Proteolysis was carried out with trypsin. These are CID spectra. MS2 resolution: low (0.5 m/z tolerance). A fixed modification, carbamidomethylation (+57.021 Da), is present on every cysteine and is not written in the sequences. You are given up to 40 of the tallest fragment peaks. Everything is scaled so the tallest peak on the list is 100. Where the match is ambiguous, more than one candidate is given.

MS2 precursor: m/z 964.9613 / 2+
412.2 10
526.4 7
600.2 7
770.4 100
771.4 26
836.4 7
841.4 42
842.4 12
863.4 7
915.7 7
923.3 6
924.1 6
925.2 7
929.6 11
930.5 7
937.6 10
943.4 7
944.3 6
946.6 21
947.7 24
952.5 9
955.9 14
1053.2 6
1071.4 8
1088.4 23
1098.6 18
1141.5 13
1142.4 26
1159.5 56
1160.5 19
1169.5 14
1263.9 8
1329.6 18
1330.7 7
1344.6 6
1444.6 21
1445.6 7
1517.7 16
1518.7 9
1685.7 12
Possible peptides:
#1 SGLNLDCAEQAPFNPAPK (very high, 99%)
Formula: C83H129N23O28S | Calculated mass: 1927.9098 Da | Bond coverage: 10 of 17 | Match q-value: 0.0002 | Precursor neutral mass: 1927.908 Da | Order not fixed by the main ion series: S1-L3, N4-L5, E9-Q10, P12-F13, P15-A16, P17-K18
Peak labels:
  412.2 y4
  526.4 y5
  770.4 y7
  841.4 y8
  1098.6 y10
  1169.5 y11
  1329.6 y12
  1444.6 y13
  836.4 y15 2+
  600.2 b6
  1088.4 b10
  1159.5 b11
  1517.7 b14
  1685.7 b16
  952.5 y9-NH3
  943.4 b9-NH3
  1071.4 b10-NH3
  1141.5 b11-H2O
  1142.4 b11-NH3
  955.9 parent-H2O 2+
  771.4 y7 isotope
  842.4 y8 isotope
  1160.5 b11 isotope
  1330.7 y12 isotope
  1445.6 y13 isotope
  1518.7 b14 isotope